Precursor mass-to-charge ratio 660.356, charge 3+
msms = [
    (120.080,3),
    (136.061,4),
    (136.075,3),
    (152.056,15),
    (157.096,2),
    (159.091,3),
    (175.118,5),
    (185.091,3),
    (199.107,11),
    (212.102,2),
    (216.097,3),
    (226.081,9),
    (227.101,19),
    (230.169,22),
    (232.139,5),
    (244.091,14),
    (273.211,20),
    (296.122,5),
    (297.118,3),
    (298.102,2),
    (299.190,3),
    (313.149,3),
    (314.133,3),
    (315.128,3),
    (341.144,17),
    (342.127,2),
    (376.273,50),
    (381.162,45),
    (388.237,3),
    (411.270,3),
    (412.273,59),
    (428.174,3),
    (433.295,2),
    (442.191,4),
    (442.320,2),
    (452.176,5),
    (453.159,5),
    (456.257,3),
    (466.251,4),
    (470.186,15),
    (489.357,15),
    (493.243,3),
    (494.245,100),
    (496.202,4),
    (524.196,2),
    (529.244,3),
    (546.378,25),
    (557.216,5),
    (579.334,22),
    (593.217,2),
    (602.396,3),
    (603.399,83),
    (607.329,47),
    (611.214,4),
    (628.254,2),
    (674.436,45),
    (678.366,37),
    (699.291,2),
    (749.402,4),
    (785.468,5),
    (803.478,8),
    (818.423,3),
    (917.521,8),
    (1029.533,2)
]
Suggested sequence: (tmt)-C(triox)LLAASPENEAGGLK(tmt)
Est. probability: 90%
Modified residues: a TMT 6/10/11-plex tag on the N-terminus, trioxidation on C1 and a TMT 6/10/11-plex tag on K15
Elemental formula: C78[13C]8H145N19[15N]2O29S
Matched intensity: 77%
Bond coverage: 12 of 14
Stretches of unproven order: S6-E8
Assigned peaks:
mz,ion
157.096,int. SP-CO
185.091,int. SP
199.107,int. PE-CO
216.097,int. EN-CO
226.081,int. EN-H2O
227.101,int. PE
230.169,tag ion
244.091,int. EN
296.122,int. SPE-H2O
297.118,int. NEA-H2O
314.133,int. SPE
315.128,int. NEA
341.144,int. PEN
376.273,y1
381.162,b1
428.174,int. SPEN
466.251,a2
470.186,int. PENE
489.357,y2
494.245,b2
546.378,y3
579.334,a3
603.399,y4
607.329,b3
674.436,y5
678.366,b4
749.402,b5
785.468,y6-H2O
803.478,y6
818.423,b6-H2O
917.521,y7
1029.533,y8-NH3

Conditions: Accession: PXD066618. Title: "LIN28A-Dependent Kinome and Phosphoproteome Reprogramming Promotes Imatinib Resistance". Species of origin: Homo sapiens. Experimental condition: material: cells; medium: IMDM with GlutaMAX and 10% fetal bovine serum; extract: pSer/pThr phosphopeptides (Ti4+-IMAC). Proteins were subjected to digestion with trypsin. These are HCD spectra acquired on Q Exactive Plus.